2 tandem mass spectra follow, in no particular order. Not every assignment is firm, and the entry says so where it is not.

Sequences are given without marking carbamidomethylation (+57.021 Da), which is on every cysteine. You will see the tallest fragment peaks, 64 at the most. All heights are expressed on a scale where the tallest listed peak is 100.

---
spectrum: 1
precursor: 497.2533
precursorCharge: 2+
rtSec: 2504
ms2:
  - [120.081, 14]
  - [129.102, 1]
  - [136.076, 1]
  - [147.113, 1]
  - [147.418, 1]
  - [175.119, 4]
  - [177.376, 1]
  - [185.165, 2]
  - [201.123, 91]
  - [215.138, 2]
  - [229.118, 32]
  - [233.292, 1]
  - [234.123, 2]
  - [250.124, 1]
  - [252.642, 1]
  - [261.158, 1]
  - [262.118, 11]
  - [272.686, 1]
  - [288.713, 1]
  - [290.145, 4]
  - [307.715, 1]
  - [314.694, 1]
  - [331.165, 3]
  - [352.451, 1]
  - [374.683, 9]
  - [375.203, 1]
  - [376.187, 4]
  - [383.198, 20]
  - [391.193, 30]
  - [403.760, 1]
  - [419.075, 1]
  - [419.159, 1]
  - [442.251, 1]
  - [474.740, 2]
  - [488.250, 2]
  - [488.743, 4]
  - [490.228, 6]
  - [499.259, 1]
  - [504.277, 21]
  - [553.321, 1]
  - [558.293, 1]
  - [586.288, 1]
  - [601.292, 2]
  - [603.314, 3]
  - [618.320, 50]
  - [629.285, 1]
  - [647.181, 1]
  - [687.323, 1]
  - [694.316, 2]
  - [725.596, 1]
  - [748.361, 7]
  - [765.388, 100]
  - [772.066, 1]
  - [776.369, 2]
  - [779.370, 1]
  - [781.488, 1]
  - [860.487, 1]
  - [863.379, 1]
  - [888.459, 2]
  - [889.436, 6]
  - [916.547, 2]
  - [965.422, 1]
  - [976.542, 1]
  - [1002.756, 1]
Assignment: DIFNITDR
Certainty: confident
Other contenders: none
Precursor neutral mass: 992.492 Da
Stretches of unproven order: D1-I2
Interpreted peaks:
ion	m/z
y1 +R	175.12
y2 +D	290.15
y3 +T	391.19
y4 +I	504.28
y4++	252.64
y5 +N	618.32
y6 +F	765.39
y6++	383.20
b2 +DI	229.12
b3 +F	376.19
b4 +N	490.23
b5 +I	603.31
y5-NH3	601.29
y6-NH3	748.36
y6-NH3++	374.68
b5-NH3	586.29
a2	201.12
p-H2O++	488.25
p-NH3++	488.74
int. IT	215.14
int. FN-CO	234.12
int. IF	261.16
int. FN	262.12
int. IFN	375.20
immonium F	120.08

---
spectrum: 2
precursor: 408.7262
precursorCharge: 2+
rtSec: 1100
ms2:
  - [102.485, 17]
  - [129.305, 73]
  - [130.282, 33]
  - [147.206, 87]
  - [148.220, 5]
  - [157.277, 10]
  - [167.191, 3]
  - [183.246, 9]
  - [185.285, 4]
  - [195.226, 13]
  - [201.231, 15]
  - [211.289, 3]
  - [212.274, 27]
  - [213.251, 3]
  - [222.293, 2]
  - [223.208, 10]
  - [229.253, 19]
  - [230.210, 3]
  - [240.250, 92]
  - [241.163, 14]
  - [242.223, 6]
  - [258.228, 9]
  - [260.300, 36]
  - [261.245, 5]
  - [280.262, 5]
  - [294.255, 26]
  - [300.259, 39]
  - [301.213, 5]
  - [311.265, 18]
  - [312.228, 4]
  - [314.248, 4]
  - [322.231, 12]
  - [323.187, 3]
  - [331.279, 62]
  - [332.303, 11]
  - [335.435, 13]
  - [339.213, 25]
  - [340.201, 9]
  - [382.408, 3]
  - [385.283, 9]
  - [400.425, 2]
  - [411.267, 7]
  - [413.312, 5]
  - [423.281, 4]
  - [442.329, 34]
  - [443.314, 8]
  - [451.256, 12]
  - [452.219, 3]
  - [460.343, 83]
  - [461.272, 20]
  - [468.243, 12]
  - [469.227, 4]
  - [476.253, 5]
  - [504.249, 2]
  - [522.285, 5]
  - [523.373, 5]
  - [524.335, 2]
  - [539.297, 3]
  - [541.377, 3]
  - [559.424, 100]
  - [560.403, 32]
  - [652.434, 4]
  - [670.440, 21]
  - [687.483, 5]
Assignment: EQVEAIK
Certainty: possible
Other contenders: none
Precursor neutral mass: 815.438 Da
Interpreted peaks: nothing assigned

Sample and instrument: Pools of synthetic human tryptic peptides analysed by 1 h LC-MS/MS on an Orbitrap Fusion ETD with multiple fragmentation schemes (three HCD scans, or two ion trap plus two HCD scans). Method used for fragmentation: HCD. Origin: chemical peptide synthesis.